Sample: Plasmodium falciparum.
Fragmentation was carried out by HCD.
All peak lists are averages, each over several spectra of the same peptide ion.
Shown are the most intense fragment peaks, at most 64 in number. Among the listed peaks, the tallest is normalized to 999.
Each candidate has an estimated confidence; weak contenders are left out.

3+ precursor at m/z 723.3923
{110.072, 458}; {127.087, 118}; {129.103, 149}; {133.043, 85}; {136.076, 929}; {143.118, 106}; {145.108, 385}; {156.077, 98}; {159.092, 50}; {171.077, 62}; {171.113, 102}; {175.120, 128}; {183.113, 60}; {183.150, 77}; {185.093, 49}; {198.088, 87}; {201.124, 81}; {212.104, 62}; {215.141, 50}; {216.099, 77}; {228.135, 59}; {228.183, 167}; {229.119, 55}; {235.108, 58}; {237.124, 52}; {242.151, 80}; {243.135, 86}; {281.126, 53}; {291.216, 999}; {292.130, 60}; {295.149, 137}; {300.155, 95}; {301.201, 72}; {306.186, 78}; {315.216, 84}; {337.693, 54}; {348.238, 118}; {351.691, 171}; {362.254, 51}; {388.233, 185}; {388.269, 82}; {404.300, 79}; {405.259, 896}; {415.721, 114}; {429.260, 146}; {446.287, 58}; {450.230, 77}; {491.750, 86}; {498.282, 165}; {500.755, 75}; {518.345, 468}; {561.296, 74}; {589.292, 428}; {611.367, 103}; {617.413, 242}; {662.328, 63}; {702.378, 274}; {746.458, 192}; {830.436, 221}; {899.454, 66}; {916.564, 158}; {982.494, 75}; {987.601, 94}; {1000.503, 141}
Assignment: [+144.1021]-AVNC[+57.0215]LQSTYAGLEVINK[+144.1021]
Confidence: 99%
Calculated monoisotopic mass: 2167.1551 Da
Matched intensity: 69%
Cleavages seen: 12 of 16
Residues whose order the peaks leave open: A1-V2, S7-Y9, G11-L12
Peak annotations:
mz,ion
133.043,immonium C(cam)
136.076,immonium Y
143.118,internal GL-CO
145.108,cleaved tag
171.113,internal GL
198.088,internal QS-H2O
201.124,internal EV-CO
215.141,internal LE-CO
216.099,internal QS
228.135,internal IN
229.119,internal EV
235.108,internal YA
242.151,internal LQ
243.135,internal LE
291.216,y1
292.130,internal YAG
300.155,internal GLE
315.216,b2
388.233,y2-NH3
405.259,y2
429.260,b3
518.345,y3
561.296,a4
589.292,b4
617.413,y4
702.378,b5
746.458,y5
830.436,b6
899.454,b7-H2O
916.564,y7
987.601,y8
1000.503,b8-H2O